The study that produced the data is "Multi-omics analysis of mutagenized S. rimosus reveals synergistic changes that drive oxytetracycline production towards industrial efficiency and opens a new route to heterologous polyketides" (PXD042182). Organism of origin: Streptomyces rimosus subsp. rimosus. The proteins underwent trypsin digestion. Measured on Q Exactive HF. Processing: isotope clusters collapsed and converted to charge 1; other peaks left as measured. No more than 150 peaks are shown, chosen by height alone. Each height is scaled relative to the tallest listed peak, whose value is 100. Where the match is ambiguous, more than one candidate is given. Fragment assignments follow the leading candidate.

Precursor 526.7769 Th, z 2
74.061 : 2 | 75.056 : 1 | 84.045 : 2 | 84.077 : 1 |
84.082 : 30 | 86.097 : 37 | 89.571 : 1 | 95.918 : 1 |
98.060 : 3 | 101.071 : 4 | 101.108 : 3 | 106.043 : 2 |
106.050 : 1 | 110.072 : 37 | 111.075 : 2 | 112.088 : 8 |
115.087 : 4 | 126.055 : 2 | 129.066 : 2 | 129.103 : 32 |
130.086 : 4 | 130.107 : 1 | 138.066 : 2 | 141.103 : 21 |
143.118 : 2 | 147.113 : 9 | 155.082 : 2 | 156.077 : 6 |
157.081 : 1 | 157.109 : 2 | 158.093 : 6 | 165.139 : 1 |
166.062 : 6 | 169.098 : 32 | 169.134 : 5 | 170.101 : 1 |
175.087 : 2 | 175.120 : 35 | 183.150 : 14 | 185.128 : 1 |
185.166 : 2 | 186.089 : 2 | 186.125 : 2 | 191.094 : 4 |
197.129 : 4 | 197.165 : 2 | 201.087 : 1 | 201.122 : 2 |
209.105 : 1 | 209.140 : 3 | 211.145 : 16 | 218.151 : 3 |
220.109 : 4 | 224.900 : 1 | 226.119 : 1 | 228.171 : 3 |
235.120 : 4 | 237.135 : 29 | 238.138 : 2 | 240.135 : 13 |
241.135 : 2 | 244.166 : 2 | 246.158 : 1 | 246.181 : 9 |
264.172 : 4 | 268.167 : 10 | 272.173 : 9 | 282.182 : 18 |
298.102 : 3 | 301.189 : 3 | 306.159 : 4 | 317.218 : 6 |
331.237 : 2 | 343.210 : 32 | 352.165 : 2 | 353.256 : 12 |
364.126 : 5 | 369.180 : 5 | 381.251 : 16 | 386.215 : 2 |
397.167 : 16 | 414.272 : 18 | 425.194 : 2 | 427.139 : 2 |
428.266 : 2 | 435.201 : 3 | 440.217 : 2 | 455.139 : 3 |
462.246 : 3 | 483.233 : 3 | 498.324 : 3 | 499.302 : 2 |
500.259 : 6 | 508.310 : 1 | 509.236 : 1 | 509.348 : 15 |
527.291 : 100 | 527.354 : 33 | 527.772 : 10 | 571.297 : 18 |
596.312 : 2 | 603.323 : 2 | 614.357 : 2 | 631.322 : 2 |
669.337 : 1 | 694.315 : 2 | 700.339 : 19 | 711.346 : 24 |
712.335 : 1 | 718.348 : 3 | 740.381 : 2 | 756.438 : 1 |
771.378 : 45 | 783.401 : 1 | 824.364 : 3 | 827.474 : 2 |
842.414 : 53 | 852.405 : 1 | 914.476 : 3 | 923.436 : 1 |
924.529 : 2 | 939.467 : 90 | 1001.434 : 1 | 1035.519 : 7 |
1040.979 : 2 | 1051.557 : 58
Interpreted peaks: 175.120 y1 +R | 272.173 y2 +P | 386.215 y3 +N | 500.259 y4 +N | 571.297 y5 +A | 700.339 y6 +E | 771.378 y7 +A | 842.414 y8 +A | 939.467 y9 +P | 211.145 b2 +IP | 282.182 b3 +A | 157.109 y1-18 | 158.093 y1-17 | 483.233 y4-17 | 264.172 b3-18 | 183.150 a2 | 240.135 int PAA | 369.180 int PAAE | 440.217 int PAAEA | 84.045 Imm-E-18 | 86.097 Imm-L/I | 112.088 Imm-R-17
Best hit: IPAAEANNPR
Probability correct: 99%
Molecular formula: C44H73N15O15
Calculated monoisotopic mass: 1051.5411 Da
Mass error: -1.7 ppm
Share of listed intensity explained: 36%
Cleavages seen: 9 of 9
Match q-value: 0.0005
Source protein: Transposase IS701-like DDE domain-containing protein (SRIMR7_23795, A0ABY3Z9Q9)
Residues: 288-297
Species: Streptomyces rimosus
Order not fixed by the main ion series: none